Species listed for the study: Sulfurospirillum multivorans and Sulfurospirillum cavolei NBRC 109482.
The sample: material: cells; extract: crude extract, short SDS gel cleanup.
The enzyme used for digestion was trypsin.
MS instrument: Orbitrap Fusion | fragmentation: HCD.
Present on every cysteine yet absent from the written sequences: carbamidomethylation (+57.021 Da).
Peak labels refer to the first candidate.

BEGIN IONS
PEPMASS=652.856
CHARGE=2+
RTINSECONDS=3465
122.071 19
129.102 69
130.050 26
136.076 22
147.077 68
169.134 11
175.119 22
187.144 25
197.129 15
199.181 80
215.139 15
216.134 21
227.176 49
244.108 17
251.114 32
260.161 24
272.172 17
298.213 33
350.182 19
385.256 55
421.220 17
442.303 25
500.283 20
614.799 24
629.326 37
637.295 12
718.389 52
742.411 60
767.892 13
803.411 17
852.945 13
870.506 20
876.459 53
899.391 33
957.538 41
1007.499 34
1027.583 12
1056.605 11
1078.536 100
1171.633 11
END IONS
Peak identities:
| m/z | ion |
|---|---|
| 175.119 | y1 +R |
| 718.389 | y6 |
| 876.459 | y8 +GT |
| 1007.499 | y9 +M |
| 1078.536 | y10 +A |
| 227.176 | b2 +II |
| 298.213 | b3 +A |
| 199.181 | a2 |
Sequences that fit:
1. IIAMGTPFEVAR [high]
Modifications: none | Monoisotopic mass: 1303.6958 Da | Matched intensity: 34% | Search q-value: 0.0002 | Protein match: UvrABC system protein A (SMUL_0729, A0AA86AM10) | Observed mass: 1303.697 Da | Order not fixed by the main ion series: G5-T6, P7-A11